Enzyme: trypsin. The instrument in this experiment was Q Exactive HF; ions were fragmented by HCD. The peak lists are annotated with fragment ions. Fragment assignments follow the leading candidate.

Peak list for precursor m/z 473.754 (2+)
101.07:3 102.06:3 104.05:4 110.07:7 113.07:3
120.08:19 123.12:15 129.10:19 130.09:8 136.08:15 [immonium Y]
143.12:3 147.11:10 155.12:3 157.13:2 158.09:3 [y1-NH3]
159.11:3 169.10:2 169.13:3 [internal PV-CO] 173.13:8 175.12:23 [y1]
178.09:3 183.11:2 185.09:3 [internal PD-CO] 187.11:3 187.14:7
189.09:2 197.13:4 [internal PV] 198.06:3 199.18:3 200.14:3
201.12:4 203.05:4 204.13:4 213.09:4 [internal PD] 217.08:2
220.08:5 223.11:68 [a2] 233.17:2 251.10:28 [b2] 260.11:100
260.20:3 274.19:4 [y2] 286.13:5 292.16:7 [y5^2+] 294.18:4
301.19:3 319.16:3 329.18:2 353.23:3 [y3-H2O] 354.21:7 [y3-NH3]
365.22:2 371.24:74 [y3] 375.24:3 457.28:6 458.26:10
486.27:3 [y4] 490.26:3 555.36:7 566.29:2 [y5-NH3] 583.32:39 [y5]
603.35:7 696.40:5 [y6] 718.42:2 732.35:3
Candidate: SYIPDPVR
Est. probability: 99%
Intensity explained: 48%; Bond coverage: 6 of 7; Cleavage: one end was not made by the enzyme; Order not fixed by the main ion series: S1-Y2